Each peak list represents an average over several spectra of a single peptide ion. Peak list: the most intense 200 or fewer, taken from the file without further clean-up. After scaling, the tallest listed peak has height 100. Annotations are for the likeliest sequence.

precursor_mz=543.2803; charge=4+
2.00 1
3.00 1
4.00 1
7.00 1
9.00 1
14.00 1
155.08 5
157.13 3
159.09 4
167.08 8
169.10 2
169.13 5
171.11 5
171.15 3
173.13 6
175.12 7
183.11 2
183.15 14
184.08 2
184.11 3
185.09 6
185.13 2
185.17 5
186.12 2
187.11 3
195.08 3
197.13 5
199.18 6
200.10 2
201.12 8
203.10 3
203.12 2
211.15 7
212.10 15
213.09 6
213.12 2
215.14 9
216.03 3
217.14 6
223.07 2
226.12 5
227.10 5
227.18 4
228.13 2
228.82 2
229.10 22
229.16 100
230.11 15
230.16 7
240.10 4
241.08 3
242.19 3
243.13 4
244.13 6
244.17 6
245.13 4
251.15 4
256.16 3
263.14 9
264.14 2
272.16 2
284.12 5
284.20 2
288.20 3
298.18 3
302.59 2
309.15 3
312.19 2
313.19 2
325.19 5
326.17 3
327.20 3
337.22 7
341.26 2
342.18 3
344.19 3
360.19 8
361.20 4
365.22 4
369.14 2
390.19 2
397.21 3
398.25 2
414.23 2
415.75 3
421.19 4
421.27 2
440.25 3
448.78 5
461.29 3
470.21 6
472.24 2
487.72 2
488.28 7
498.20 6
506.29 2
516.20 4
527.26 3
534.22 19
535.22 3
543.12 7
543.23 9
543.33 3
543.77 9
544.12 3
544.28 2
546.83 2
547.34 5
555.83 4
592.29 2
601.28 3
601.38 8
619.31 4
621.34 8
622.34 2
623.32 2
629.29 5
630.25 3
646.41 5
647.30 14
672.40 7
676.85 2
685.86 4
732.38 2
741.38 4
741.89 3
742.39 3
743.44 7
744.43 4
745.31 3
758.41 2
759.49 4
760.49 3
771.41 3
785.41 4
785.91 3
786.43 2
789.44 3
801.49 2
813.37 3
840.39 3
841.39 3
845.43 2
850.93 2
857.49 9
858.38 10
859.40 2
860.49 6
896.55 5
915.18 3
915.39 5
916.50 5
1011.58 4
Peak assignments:
  175.12 y1 +R
  288.20 y2 +L
  547.34 y4 +MK
  646.41 y5 +V
  759.49 y6 +L
  896.55 y7 +H
  448.78 y7(2+)
  1011.58 y8 +D
  506.29 y8(2+)
  555.83 y9(2+) +V
  685.86 y11(2+) +EM
  785.41 y13(2+) +AQ
  215.14 b2 +IT
  344.19 b3 +E
  472.24 b4 +Q
  601.28 b5 +E
  546.83 y9-18(2+)
  741.38 y12-17(2+)
  197.13 b2-18
  326.17 b3-18
  741.89 y12-17(2+)+i
  742.39 y12-17(2+)+2i
  760.49 y6+i
  785.91 y13(2+)+i
  786.43 y13(2+)+2i
Assignment: ITEQEAQEMVDHLVMKLR, 0.90
PTMs: none; Formula: C92H156N26O30S2; Monoisotopic mass: 2169.0922 Da; Share of listed intensity explained: 13%; Protein: Formate acetyltransferase 1 (pflB, P09373)

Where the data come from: The biological source of the sample is Escherichia coli. The method of fragmentation was HCD.